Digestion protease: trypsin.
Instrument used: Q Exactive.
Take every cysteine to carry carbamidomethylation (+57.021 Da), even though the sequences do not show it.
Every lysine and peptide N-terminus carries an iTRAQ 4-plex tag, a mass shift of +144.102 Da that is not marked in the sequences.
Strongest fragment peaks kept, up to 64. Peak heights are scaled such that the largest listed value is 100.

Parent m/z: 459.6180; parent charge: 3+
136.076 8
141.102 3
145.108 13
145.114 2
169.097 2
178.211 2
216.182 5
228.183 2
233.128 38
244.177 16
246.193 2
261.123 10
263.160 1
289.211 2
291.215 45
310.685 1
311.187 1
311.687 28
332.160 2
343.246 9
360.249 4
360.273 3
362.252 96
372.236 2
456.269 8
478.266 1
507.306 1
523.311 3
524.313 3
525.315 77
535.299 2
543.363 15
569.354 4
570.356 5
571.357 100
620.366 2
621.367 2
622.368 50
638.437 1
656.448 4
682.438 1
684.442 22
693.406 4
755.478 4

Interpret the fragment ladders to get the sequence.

Precursor m/z 459.6180, charge 3+, neutral mass 1375.832 Da.

y ladder, starting at 19.018 for water plus a proton, read from the C-terminus:
y1 291.215: +272.197 = K(+144.10)
y2 362.252: +71.037 = A
y3 525.315: +163.063 = Y
y4 622.368: +97.053 = P
y5 693.406: +71.038 = A
The last y ion falls 683.43 short of MH+, which corresponds to an unresolved gap

b series (read from the N-terminus; start 1.007, a proton):
b1 244.177: +243.170 = V with the terminal +144.10
b2 343.246: +99.069 = V
b4 571.357: +228.111 = tentatively D + L/I, or E + V, or M + P, order unknown
b5 684.442: +113.085 = L/I
b6 755.478: +71.036 = A

So far the sequence reads VV<gap 228.111>LAPYAK, with masses in place of the unread parts. L stands for leucine or isoleucine, which have the same mass.

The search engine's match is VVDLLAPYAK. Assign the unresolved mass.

228.111: DL, 228.111 by calculation
Its calculated mass is 1375.832 Da, and the precursor gives 1375.832.

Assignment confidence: confident, 99%
Fragment ions:
* 291.215 = y1
* 362.252 = y2
* 525.315 = y3
* 263.160 = y3^2+
* 622.368 = y4
* 311.687 = y4^2+
* 693.406 = y5
* 244.177 = b1
* 343.246 = b2
* 571.357 = b4
* 684.442 = b5
* 755.478 = b6
* 507.306 = y3-H2O
* 216.182 = a1
* 543.363 = a4
* 656.448 = a5
* 141.102 = internal AP-CO
* 169.097 = internal AP
* 233.128 = internal PY-CO
* 261.123 = internal PY
* 332.160 = internal APY
* 136.076 = imm. Y
* 145.108 = intact tag